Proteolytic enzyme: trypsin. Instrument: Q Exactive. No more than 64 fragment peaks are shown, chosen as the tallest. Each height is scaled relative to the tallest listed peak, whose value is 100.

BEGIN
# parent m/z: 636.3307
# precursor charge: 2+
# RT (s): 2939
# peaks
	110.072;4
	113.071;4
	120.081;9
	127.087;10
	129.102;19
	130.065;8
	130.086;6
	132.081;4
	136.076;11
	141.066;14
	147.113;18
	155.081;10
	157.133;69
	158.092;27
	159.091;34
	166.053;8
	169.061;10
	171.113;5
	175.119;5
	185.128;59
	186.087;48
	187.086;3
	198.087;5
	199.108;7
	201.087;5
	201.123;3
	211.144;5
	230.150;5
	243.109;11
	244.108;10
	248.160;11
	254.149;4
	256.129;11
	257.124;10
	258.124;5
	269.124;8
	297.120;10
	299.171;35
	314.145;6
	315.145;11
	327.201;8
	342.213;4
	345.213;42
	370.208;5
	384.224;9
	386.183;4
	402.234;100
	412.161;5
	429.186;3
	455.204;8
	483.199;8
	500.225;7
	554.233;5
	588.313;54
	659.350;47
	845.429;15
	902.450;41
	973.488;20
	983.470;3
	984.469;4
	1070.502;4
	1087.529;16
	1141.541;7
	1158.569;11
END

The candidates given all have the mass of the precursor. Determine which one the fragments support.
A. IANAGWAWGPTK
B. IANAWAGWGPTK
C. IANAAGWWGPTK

Option A, IANAGWAWGPTK. Matching the b and y ions to the spectrum gives 14 for A, 12 for B and 12 for C.

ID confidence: 99%
Peaks accounted for: 402.23 = y4; 157.13 = a2; 185.13 = b2; 588.31 = y5; 186.09 = internal AN; 659.35 = y6; 345.21 = y3; 902.45 = y8; 299.17 = b3; 159.09 = Imm-W; 158.09 = internal AN-CO; 973.49 = y9; 129.10 = y1-H2O; 147.11 = y1; 1087.53 = y10; 845.43 = y7; 315.15 = internal AGW; 243.11 = internal NAG; 248.16 = y2; 1158.57 = y11; 256.13 = internal GPT; 155.08 = internal GP; 127.09 = internal GP-CO; 257.12 = internal ANA; 244.11 = internal GW; 384.22 = y4-H2O; 327.20 = y3-H2O; 199.11 = internal PT; 1141.54 = y11-NH3; 130.09 = y1-NH3; 314.15 = internal ANAG; 258.12 = internal WA; 370.21 = b4; 230.15 = y2-H2O; 171.11 = internal PT-CO; 1070.50 = y10-NH3; 342.21 = a4; 386.18 = internal AGWA; 429.19 = internal NAGW